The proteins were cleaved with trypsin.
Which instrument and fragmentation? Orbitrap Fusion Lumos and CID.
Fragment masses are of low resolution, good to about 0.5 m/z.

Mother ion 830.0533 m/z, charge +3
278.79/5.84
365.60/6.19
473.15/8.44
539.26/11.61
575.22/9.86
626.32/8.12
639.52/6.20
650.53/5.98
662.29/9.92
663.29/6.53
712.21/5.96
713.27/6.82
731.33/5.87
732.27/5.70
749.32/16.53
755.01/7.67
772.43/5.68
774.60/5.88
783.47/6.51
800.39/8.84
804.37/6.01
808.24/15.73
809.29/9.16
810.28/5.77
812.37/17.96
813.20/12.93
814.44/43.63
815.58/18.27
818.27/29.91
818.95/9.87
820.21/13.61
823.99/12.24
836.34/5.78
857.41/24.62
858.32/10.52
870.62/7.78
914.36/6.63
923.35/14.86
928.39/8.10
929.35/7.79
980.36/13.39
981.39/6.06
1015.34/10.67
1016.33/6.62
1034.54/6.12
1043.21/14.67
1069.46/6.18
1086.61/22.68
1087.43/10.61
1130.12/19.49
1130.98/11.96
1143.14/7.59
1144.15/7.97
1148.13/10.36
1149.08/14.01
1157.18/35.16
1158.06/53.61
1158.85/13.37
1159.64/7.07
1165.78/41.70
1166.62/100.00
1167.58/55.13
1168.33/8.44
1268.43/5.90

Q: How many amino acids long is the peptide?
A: It has 26 residues.

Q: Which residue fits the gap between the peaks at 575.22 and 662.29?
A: The gap comes to 87.07. The residue that fits is serine (S), residue mass 87.03.

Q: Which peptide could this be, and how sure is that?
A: (+229.16)-SSGNSSSSGSGSGSTSAGSSSPGARR
Assignment confidence: 99%
Lower-ranked matches: -

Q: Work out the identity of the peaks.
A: 278.79 [y5++] | 365.60 [y7++] | 473.15 [y10++] | 539.26 [y5-NH3] | 575.22 [b4] | 639.52 [y14++] | 662.29 [b5] | 713.27 [y7-NH3] | 731.33 [b6-H2O] | 749.32 [b6] | 755.01 [y17++] | 772.43 [b16++] | 783.47 [y18++] | 800.39 [y8-NH3] | 808.24 [b17++ or a7] | 823.99 [prec-H2O+++] | 857.41 [y9-NH3] | 858.32 [y9-NH3 13C] | 923.35 [b8 or b20++] | 928.39 [y10-NH3] | 980.36 [b9] | 981.39 [b9 13C] | 1015.34 [b22++ or y11-NH3] | 1043.21 [y24++] | 1086.61 [y25++] | 1157.18 [b25++] | 1268.43 [b13]

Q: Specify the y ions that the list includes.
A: y5, y7, y10, y14, y17, y18, y24 and y25.

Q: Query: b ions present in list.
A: b4, b5, b6, b9, b13, b16 and b25.

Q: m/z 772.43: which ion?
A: The ion b16++ accounts for m/z 772.43: the first 16 residues (SSGNSSSSGSGSGSTS), charge 2+.

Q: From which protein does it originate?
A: Aspartyl/asparaginyl beta-hydroxylase (ASPH, Q12797, Homo sapiens), residues 9 to 34.